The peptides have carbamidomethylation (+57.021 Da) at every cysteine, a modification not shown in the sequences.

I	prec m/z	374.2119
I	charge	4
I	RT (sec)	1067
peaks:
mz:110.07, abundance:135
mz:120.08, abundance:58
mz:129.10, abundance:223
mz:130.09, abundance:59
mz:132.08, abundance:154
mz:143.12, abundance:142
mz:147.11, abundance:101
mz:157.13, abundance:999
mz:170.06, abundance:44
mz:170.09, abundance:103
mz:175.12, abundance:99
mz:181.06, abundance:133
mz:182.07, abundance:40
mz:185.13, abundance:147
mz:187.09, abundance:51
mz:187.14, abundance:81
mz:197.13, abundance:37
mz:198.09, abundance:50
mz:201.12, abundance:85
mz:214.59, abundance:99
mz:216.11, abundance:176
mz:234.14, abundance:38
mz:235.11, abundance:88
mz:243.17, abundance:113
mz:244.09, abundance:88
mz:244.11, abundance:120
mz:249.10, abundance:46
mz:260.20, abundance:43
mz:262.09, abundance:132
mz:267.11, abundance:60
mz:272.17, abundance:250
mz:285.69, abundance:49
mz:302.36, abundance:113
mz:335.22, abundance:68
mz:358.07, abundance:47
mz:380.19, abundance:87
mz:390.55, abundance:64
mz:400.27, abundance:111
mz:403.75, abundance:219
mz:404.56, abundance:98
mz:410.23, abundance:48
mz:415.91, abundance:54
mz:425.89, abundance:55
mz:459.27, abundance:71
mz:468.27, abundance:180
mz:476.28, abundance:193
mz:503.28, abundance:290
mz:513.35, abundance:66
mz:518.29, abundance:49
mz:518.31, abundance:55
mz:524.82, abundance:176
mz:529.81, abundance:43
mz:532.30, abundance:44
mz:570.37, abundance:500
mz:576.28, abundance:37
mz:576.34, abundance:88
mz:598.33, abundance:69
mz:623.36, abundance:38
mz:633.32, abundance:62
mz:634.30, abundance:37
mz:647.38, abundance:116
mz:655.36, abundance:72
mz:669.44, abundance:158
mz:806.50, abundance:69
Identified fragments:
imm. H	110.07
a2	157.13
y1	175.12
b2	185.13
internal EH-H2O	249.10
internal NM(ox)	262.09
internal EH	267.11
y2	272.17
y5²⁺	285.69
y6²⁺	335.22
internal LEH	380.19
y3	400.27
y7²⁺	403.75
y8-H2O²⁺	459.27
y8²⁺	468.27
y4	513.35
y9²⁺	524.82
y5	570.37
y10²⁺	598.33
y11-CH4SO²⁺	623.36
y11²⁺	655.36
y6	669.44
y7	806.50
First choice: AINM(ox)LEHVGLKPR (0.99)
Mods: oxidation on M4
Molecular formula: C65H112N20O18S
Calculated mass: 1492.8184 Da
Mass error: +0.1 ppm
Explained intensity: 51%
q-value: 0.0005
Protein: Lipoprotein-releasing system ATP-binding protein LolD (lolD, Q5ZT78)
Protein positions: 126-138
Residues the ladder does not order: A1-I2

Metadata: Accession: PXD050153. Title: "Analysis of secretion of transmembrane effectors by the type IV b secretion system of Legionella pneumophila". Organism(s): Legionella pneumophila. Enzyme: trypsin. Fragmentation by HCD; spectra measured on Q Exactive.